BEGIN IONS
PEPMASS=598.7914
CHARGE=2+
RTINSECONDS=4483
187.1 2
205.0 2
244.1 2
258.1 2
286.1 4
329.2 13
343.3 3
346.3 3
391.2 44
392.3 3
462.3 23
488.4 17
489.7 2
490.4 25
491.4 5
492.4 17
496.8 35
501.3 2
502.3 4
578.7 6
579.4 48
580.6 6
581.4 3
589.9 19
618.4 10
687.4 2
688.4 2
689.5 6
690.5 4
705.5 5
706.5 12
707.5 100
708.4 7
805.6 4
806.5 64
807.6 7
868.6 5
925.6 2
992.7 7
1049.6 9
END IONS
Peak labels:
- y3 +GSR[Label:13C(6)15N(4)], 329.2
- y4 +Y, 492.4
- y5 +S, 579.4
- y6 +Q, 707.5
- y7 +V, 806.5
- y8 +W, 992.7
- y8 2+, 496.8
- y9 +G, 1049.6
- b2 +FG, 205.0
- b3 +W, 391.2
- b4 +V, 490.4
- b5 +Q, 618.4
- b6 +S, 705.5
- b7 +Y, 868.6
- b8 +G, 925.6
- y6-H2O, 689.5
- b2-H2O, 187.1
- b6-H2O, 687.4
- a4, 462.3
- parent-H2O 2+, 589.9
- b3 isotope, 392.3
- b4 isotope, 491.4
- y5 isotope, 580.6
- y6 isotope, 708.4
- y7 isotope, 807.6
Possible peptides:
  FGWVQSYGSR[Label:13C(6)15N(4)], probability 99%
Modified residues: a heavy SILAC label on R10
Elemental formula: C49[13C]6H75N11[15N]4O15
Calculated mass: 1195.5650 Da
Precursor error: +2.7 ppm
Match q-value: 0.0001
Protein match: 5-methyltetrahydropteroyltriglutamate--homocysteine methyltransferase (metE, A6QE38)
Protein positions: 495-504
Precursor neutral mass: 1195.568 Da

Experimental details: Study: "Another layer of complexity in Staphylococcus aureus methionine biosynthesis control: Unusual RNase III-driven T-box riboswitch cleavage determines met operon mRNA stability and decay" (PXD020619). Sample species: Staphylococcus aureus subsp. aureus str. Newman. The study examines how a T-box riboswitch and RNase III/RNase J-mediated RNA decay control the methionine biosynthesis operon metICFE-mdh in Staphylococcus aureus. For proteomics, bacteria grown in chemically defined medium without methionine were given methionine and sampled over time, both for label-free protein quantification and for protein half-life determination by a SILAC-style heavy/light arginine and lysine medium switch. The peptides result from digestion with trypsin. For these spectra the fragmentation method was CID. MS2 resolution: low (0.5 m/z tolerance).